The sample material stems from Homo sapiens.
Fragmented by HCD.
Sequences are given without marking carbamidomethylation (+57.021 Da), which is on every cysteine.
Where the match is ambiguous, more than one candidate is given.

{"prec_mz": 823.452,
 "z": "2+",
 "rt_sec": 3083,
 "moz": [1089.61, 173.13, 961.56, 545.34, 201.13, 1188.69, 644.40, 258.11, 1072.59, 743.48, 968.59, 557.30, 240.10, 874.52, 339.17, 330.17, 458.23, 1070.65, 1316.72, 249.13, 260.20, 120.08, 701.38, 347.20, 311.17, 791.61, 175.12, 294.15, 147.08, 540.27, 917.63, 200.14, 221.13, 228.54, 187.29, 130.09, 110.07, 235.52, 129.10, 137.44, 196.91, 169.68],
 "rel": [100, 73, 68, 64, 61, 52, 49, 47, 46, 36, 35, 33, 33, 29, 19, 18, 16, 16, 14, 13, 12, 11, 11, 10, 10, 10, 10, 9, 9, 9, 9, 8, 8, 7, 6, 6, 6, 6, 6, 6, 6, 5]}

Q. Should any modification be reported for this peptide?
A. None.

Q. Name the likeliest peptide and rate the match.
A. SLEQVQSMVVGEVLK
Confidence in the match: near certain, 99%

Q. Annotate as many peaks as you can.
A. y1-H2O 129.10, y1-NH3 130.09, a2 173.13, b2 201.13, internal EQ-H2O 240.10, internal EQ 258.11, y2 260.20, b3 330.17, b4 458.23, b5-NH3 540.27, y5 545.34, b5 557.30, y6 644.40, y7 743.48, y8 874.52, y9 961.56, y10-NH3 1072.59, y10 1089.61, y11 1188.69